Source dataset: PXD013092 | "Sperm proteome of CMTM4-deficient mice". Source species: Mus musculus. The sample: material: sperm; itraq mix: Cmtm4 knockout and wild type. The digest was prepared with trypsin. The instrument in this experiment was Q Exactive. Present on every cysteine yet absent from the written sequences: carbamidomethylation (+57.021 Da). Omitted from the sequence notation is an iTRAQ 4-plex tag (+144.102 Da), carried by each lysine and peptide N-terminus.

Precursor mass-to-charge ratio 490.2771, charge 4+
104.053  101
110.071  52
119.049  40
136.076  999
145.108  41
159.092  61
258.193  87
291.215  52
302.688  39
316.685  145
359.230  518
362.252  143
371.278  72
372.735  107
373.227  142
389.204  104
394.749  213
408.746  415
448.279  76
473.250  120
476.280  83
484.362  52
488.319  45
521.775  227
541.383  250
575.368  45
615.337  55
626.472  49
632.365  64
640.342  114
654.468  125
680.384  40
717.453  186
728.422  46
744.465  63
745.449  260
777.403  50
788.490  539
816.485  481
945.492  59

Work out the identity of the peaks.
291.215  y1
362.252  y2
640.342  y4
777.403  y5
389.204  y5 2+
945.492  y7
473.250  y7 2+
521.775  y8 2+
258.193  b1
371.278  b2
484.362  b3
541.383  b4
654.468  b5
626.472  a5
104.053  Imm-M
110.071  Imm-H
136.076  Imm-Y
145.108  intact tag

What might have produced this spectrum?
1. LILGLMMPPAHYDAK - 99%

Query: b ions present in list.
b1, b2, b3, b4 and b5.

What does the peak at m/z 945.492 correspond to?
The signal at m/z 945.492 is annotated y7: the last 7 residues (PAHYDAK), charge 1+.